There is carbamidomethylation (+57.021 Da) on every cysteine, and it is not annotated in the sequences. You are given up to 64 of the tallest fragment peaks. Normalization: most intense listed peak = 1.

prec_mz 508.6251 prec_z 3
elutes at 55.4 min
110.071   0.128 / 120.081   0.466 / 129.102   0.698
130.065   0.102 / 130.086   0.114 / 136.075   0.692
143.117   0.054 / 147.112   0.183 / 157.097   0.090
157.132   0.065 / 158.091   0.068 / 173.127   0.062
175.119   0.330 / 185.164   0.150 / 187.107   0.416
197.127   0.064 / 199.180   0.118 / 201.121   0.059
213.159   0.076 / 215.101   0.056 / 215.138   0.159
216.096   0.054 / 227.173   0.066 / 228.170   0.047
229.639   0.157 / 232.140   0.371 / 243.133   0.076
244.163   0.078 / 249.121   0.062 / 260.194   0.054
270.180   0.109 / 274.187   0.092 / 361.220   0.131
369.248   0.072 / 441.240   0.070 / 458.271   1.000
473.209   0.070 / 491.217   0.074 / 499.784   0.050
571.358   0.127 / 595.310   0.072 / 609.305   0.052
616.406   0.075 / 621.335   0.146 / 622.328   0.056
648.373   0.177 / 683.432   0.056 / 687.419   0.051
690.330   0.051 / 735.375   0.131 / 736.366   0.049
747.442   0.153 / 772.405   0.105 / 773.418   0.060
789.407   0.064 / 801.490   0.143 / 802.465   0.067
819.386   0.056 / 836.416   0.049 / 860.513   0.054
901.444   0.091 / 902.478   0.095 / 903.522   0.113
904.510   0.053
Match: VKLVFTTNYPSVR (firm, 99%)
Formula: C71H114N18O19
Explained intensity: 39%
Bonds covered: 8 of 12
Taxon: Nasonia vitripennis
Fragment ions: 120.08: immonium F | 136.08: immonium Y | 158.09: y1-NH3 | 175.12: y1 | 228.17: b2 | 229.64: y4^2+ | 274.19: y2 | 361.22: y3 | 441.24: y4-NH3 | 458.27: y4 | 621.34: y5 | 735.38: y6 | 836.42: y7 | 903.52: b8

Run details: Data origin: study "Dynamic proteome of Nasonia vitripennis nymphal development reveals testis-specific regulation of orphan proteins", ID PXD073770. The sample was obtained from Nasonia vitripennis. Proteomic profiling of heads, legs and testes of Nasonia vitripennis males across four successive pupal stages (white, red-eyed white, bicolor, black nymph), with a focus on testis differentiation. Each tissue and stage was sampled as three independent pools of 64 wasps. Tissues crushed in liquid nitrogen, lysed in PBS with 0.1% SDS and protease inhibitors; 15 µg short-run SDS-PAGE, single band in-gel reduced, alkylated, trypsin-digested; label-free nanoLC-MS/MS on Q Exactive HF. Digestion was done with trypsin. Which instrument? Q Exactive HF.